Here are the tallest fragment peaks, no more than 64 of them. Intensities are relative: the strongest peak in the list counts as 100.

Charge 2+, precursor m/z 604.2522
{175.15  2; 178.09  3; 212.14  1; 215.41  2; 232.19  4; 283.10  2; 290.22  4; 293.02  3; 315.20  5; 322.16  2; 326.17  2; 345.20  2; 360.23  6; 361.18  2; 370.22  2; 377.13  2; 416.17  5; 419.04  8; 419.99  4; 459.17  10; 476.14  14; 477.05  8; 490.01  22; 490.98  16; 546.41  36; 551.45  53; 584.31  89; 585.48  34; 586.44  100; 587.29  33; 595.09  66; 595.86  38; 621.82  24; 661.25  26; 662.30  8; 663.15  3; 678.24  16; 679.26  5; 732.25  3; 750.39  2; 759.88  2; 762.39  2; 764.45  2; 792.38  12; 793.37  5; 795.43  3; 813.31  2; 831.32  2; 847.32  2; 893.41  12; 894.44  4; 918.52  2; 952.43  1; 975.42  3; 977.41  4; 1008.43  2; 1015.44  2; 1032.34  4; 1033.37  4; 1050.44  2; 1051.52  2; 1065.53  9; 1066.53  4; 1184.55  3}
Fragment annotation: 175.15 -> y_1 +R; 290.22 -> y_2 +D; 476.14 -> y_3 +W; 678.24 -> y_5 +N(deam)S; 792.38 -> y_6 +N; 893.41 -> y_7 +T; 1008.43 -> y_8 +D; 1065.53 -> y_9 +G; 315.20 -> b_4; 416.17 -> b_5 +T; 732.25 -> b_8 +NN(deam)S; 1033.37 -> b_10 +WD; 459.17 -> y_3-NH3; 661.25 -> y_5-NH3; 1015.44 -> b_10-H2O; 595.09 -> parent-H2O²⁺; 662.30 -> y_5-NH3+i; 679.26 -> y_5+i; 793.37 -> y_6+i; 894.44 -> y_7+i; 1066.53 -> y_9+i
Top candidate: AAGDTNN(deam)SWDR, 95%
PTMs: deamidation on N7
Molecular formula: C48H70N16O21
Share of listed intensity explained: 29%
Cleavages seen: 8 of 10
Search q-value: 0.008
Protein: Hydroxyacylglutathione hydrolase, cytoplasmic isozyme (GLO2, Q05584)
Location: 250-260
Taxon: Saccharomyces cerevisiae
Residues whose order the peaks leave open: N7-S8

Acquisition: Sample species: Saccharomyces cerevisiae. The sample: material: Snf2-GFP affinity purification; extract: GFP nanobody pull-down, in-gel trypsin digest. The protease here was trypsin. Tandem mass spectra were obtained on Orbitrap Fusion. The fragment scans are low resolution (about ±0.5 m/z).